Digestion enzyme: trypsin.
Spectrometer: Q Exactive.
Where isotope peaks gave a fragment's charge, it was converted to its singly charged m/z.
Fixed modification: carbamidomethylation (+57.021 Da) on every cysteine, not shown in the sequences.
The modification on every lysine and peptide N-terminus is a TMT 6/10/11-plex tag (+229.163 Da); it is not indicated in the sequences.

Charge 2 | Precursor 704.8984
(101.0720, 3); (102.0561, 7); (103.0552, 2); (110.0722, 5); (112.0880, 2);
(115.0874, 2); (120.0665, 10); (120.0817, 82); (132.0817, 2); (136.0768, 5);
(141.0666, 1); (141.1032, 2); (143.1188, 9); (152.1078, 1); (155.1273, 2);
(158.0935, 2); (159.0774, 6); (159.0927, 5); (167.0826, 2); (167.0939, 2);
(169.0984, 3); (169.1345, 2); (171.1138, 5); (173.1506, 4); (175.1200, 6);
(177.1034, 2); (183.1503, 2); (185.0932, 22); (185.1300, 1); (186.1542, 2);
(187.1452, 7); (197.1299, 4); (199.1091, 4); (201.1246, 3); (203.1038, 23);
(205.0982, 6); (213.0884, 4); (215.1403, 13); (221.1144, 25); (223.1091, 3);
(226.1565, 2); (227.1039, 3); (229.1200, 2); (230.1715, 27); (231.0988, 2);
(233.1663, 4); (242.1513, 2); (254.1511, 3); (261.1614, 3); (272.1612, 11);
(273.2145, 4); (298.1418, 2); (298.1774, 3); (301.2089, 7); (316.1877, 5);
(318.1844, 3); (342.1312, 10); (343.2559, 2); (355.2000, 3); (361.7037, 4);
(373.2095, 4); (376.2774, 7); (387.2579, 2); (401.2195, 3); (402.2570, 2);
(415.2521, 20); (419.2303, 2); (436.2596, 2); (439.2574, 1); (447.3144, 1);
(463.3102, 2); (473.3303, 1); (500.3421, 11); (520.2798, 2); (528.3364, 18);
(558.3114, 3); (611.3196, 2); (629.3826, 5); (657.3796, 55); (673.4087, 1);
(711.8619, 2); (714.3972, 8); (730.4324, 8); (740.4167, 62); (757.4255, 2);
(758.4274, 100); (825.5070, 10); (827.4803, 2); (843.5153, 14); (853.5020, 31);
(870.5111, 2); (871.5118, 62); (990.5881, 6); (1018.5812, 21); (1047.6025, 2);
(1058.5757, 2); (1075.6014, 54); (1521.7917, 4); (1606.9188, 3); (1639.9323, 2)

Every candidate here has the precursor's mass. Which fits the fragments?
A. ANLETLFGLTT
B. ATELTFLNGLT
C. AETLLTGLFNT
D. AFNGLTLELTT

Answer: A
Per candidate, the matched b and y ions number 10 for A, 3 for B, 2 for C and 4 for D.

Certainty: 99%
Peak assignments:
* 120.07 = y(1) +T
* 221.11 = y(2) +T
* 301.21 = b(1) +A
* 415.25 = b(2) +N
* 528.34 = b(3) +L
* 657.38 = b(4) +E
* 758.43 = b(5) +T
* 871.51 = b(6) +L
* 1018.58 = b(7) +F
* 1075.60 = b(8) +G
* 102.06 = y(1)-H2O
* 203.10 = y(2)-H2O
* 316.19 = y(3)-H2O
* 373.21 = y(4)-H2O
* 520.28 = y(5)-H2O
* 740.42 = b(5)-H2O
* 853.50 = b(6)-H2O
* 1058.58 = b(8)-NH3
* 273.21 = a(1)
* 387.26 = a(2)
* 500.34 = a(3)
* 629.38 = a(4)
* 730.43 = a(5)
* 843.52 = a(6)
* 990.59 = a(7)
* 1047.60 = a(8)
* 143.12 = int GL-CO
* 171.11 = int GL
* 177.10 = int FG-CO
* 187.15 = int TL-CO
* 197.13 = int TL-H2O
* 205.10 = int FG
* 213.09 = int ET-H2O
* 215.14 = int TL
* 231.10 = int ET
* 233.17 = int LF-CO
* 254.15 = int GLT-H2O
* 261.16 = int LF
* 272.16 = int GLT
* 318.18 = int LFG
* 419.23 = int TLFG
* 120.08 = Imm-F
* 230.17 = intact tag